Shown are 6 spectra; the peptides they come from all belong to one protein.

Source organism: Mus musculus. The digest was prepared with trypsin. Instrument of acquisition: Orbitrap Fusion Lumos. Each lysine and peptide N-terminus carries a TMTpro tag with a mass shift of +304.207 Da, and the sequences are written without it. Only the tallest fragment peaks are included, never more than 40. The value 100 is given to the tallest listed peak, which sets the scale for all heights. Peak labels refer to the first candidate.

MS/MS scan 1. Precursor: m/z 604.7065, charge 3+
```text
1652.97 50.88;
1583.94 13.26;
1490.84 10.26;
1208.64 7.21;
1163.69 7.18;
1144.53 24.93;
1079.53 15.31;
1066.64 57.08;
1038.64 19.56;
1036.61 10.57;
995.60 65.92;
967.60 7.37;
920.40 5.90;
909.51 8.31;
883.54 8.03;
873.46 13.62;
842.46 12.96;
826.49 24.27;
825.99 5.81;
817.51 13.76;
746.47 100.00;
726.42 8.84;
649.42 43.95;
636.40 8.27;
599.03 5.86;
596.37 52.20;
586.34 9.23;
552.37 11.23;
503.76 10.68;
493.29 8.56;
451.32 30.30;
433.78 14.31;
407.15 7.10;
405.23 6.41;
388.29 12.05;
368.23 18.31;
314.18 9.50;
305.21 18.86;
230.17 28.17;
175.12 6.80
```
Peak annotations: y4 746.47, b3 995.60, b4 1066.64, y3 649.42, y1 451.32, a4 1038.64, tag ion 305.21, b2^2 433.78, y5 817.51, y2 552.37, a3 967.60, b5 1163.69, parent-NH3^3 599.03
Interpretation: KEEAPPTK
Confidence in the match: very high, 99%

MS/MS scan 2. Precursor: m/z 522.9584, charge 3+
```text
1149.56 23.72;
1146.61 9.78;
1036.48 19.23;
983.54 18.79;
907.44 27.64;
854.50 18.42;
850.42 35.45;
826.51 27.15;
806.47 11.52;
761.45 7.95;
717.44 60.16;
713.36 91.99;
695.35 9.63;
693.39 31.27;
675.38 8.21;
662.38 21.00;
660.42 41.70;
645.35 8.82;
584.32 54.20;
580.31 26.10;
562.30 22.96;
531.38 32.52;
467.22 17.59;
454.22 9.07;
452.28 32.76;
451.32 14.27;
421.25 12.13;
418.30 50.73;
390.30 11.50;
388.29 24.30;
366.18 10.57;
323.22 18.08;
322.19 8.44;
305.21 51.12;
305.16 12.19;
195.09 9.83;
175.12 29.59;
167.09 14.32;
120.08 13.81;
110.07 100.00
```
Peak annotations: immonium H 110.07, y5 713.36, b4 717.44, y4 584.32, tag ion 305.21, b1 418.30, b3 660.42, y6 850.42, b2 531.38, y1 175.12, y7 907.44, a5 826.51, y9 1149.56, y8 1036.48, b6 983.54, b5 854.50, internal GH-CO 167.09, immonium F 120.08, y2-NH3 305.16, y3 421.25, a1 390.30, internal GH 195.09, b7 1146.61, y5-H2O 695.35, y7^2 454.22, y2 322.19
Interpretation: LLEGHEYVFR
Confidence in the match: very high, 99%

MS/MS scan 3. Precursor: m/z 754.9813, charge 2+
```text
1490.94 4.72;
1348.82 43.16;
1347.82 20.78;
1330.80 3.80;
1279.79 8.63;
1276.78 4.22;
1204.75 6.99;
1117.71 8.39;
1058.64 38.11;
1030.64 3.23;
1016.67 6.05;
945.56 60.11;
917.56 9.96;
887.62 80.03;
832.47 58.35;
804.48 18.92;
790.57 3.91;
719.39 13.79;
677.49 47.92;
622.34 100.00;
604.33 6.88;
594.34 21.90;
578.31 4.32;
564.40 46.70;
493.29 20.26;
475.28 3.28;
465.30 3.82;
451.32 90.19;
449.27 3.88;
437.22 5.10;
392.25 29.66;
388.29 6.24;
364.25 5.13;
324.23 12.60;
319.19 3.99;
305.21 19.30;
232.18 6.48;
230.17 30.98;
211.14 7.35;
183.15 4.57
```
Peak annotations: b3 622.34, y1 451.32, y5 887.62, b6 945.56, b5 832.47, y3 677.49, y2 564.40, b7 1058.64, b1 392.25, a3 594.34, b2 493.29, tag ion 305.21, a5 804.48, b4 719.39, internal PIL 324.23, a6 917.56, y7 1117.71, internal PI 211.14, b3-H2O 604.33, y6 1016.67, a1 364.25, internal PI-CO 183.15, y4 790.57, a2 465.30, b2-H2O 475.28, a7 1030.64
Interpretation: STEPILIK
Confidence in the match: very high, 99%

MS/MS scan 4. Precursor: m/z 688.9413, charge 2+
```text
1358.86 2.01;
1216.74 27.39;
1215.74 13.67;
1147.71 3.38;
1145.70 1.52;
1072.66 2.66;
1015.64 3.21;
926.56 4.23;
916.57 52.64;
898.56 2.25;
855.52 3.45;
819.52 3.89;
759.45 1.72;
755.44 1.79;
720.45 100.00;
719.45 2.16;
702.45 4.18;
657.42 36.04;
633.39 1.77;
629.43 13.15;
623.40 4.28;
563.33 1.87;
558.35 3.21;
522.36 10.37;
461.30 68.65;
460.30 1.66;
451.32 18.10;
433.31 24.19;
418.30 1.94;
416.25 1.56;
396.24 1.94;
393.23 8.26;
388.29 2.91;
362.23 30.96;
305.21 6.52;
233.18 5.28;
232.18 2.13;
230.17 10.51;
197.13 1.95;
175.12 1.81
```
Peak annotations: y4 720.45, b2 461.30, y6 916.57, b4 657.42, b1 362.23, a2 433.31, y1 451.32, a4 629.43, y2 522.36, tag ion 305.21, y3 623.40, b7 926.56, y4-H2O 702.45, y5 819.52, b6 855.52, b3 558.35, y7 1015.64, y6-H2O 898.56, internal VP 197.13
Interpretation: GVPVPTAK
Confidence in the match: very high, 99%

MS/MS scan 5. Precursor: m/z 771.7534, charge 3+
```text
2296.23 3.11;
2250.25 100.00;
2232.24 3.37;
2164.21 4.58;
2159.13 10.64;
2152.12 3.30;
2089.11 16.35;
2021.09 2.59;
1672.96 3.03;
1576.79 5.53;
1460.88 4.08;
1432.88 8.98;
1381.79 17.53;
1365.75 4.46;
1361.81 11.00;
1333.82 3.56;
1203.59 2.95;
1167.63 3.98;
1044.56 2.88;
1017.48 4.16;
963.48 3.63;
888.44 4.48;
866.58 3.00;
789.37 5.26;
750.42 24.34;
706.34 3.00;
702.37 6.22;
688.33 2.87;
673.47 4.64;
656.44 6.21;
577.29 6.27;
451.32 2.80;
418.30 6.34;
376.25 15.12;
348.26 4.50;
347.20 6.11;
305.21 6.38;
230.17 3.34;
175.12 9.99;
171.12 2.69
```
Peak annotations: parent-CH4SO^3 750.42, b9 1361.81, y1 175.12, a10 1432.88, tag ion 305.21, b1 418.30, y5 577.29, b3-NH3 656.44, y3 347.20, y14-CH4SO 1576.79, y7-CH4SO 789.37, b3 673.47, y8-CH4SO 888.44, y9-CH4SO 1017.48, b10 1460.88, a9 1333.82, b12-CH4SO 1672.96, y6 706.34, b5-NH3 866.58, y11-CH4SO 1203.59, y6-H2O 688.33
Interpretation: LVRPLYSVEVM(ox)ETETAR
Confidence in the match: very high, 99%

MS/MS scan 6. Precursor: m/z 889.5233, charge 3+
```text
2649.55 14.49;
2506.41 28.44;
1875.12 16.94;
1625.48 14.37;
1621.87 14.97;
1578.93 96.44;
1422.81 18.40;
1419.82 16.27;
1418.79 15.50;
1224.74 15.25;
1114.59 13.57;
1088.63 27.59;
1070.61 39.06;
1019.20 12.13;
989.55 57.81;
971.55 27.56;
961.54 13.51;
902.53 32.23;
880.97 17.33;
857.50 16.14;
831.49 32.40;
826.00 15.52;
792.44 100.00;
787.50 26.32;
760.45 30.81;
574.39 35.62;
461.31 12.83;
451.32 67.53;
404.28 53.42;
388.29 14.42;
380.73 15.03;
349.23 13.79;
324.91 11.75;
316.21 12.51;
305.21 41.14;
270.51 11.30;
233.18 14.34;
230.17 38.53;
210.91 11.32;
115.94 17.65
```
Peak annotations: y4 792.44, y9 1578.93, y1 451.32, b8 989.55, b1 404.28, tag ion 305.21, b9-H2O 1070.61, b3 574.39, b6 831.49, b7 902.53, b5 760.45, b9 1088.63, b8-H2O 971.55, internal PGTVK 787.50, b14 1875.12, y5 1224.74, b2 461.31
Interpretation: VGLGEAASVPGTVKPEDK
Confidence in the match: very high, 99%

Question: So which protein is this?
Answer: Titin (Ttn, A2ASS6).